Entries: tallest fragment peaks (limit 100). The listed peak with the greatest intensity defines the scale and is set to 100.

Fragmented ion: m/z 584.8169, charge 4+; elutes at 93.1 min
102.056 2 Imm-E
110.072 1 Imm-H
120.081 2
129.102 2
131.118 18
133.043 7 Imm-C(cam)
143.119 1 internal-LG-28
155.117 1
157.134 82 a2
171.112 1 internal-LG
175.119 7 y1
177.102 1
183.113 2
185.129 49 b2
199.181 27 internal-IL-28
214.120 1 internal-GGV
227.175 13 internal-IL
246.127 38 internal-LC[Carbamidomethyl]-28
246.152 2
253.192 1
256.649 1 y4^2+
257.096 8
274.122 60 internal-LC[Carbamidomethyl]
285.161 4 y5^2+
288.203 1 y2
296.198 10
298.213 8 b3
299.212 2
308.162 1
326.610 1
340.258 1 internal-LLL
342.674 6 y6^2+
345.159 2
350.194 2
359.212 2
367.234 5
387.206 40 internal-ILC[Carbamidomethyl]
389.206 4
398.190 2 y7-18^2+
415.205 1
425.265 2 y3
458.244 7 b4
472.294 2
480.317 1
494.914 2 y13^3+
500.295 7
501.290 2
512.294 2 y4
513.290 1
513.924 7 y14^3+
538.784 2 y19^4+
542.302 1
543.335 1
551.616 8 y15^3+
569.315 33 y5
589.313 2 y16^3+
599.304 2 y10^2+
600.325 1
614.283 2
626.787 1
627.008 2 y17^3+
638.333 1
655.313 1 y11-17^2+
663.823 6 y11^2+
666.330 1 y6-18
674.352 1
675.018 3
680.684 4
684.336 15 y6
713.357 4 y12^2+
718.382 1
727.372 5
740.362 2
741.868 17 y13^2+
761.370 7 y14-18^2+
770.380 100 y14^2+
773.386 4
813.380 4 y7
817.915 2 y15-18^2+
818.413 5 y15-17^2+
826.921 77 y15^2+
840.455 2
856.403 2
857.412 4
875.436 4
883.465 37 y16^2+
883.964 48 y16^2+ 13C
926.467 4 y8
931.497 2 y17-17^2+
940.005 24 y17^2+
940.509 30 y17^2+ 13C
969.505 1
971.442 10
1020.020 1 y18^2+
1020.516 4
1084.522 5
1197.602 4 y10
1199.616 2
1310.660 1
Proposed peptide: AILC[Carbamidomethyl]LLLGGVERDLEN[Deamidated]GSHIR (confidence 0.99)
Modified residues: carbamidomethylation on C4 and deamidation on N16
Chemical formula: C100H170N30O32S
Mass error: +2.9 ppm
Share of listed intensity explained: 85%
Protein match: DNA replication licensing factor MCM3 (MCM3, P25205)
Location: 316-336
Protein's organism: Homo sapiens
Residues the ladder does not order: A1-I2, R12-D13

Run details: The sample material stems from Homo sapiens. Experimental condition: extract: whole proteome; method: triplex SILAC (light/medium/heavy), basic reversed-phase fractionation, Q Exactive; silac mix: light DMSO, medium lenalidomide 1 uM, heavy lenalidomide 10 uM; fraction: 08. Protease used: trypsin. The method of fragmentation was HCD.